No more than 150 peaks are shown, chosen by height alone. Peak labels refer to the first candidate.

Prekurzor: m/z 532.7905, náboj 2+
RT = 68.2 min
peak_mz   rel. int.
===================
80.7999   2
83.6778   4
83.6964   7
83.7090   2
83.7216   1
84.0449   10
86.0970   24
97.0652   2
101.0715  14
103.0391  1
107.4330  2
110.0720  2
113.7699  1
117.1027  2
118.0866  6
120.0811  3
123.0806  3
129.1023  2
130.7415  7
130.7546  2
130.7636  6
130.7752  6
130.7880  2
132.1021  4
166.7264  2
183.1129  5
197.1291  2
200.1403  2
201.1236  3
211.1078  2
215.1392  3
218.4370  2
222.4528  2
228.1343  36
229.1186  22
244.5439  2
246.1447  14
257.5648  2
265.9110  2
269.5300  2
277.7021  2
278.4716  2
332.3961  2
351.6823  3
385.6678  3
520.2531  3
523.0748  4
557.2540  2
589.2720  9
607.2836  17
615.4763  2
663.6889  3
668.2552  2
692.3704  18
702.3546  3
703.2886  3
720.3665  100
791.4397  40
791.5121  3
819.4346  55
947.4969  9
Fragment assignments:
ion	m/z
y1	118.0866
y2	246.1447
b4	520.2531
b5	607.2836
b6	720.3665
b7	819.4346
b8	947.4969
y2-H2O	228.1343
y2-NH3	229.1186
b5-H2O	589.2720
b6-H2O	702.3546
b6-H2O++	351.6823
a6	692.3704
a7	791.4397
internal-SL-H2O	183.1129
internal-SL	201.1236
imm E-H2O	84.0449
imm L/I	86.0970
imm Q	101.0715
imm F	120.0811
Peptide call: RESFSLVQV
Confidence in the match: confident, 99%
Chemical formula: C47H77N13O15 | Calculated mass: 1063.5662 Da | Precursor error: +0.2 ppm | Matched intensity: 78% | Bond coverage: 5 of 8 | Species: Homo sapiens | Neutral mass: 1063.566 Da | Residues whose order the peaks leave open: R1-F4

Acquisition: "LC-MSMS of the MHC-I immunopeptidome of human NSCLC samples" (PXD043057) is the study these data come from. Source species: Homo sapiens. The sample: material: lung tumor tissue; clinical group: non-small cell lung carcinoma; extract: MHC class I immunoprecipitation (W6/32), eluted peptides. Keep in mind that nobody digested this sample with a protease before measuring it. The experiment used orbitrap as its mass spectrometer.